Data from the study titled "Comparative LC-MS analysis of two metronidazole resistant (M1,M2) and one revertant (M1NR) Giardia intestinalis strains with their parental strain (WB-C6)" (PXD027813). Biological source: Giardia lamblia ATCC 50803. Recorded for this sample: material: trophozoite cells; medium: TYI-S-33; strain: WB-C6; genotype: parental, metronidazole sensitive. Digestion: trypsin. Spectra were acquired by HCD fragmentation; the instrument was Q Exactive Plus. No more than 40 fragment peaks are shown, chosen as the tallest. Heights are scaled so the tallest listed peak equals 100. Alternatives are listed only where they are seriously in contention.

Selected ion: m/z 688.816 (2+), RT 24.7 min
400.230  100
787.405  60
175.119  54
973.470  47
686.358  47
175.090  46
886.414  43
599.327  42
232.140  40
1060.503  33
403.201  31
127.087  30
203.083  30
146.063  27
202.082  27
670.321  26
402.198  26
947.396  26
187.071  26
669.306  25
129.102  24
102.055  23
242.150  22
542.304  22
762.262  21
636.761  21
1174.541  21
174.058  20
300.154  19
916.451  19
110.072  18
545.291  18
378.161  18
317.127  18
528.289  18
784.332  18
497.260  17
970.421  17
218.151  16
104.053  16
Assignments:
102.055 → Imm-E
104.053 → Imm-M
175.090 → a2
175.119 → y1
187.071 → int. GE
202.082 → int. NS
203.083 → b2
232.140 → y2
317.127 → b3
542.304 → y5
599.327 → y6
686.358 → y7
787.405 → y8
916.451 → y9
973.470 → y10
1060.503 → y11
1174.541 → y12
ID: AMNSGETSGPNVGR (99%)
Modifications: none; Calculated mass: 1375.6150 Da; Matched intensity: 49%; Bond coverage: 10 of 13; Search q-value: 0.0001; From protein: IAD-1alpha dynein heavy chain (GL50803_00100906, A8BUK9); Location: 2538-2551; Organism: Giardia intestinalis; Neutral mass: 1375.617 Da; Order taken from the database: A1-M2, P10-V12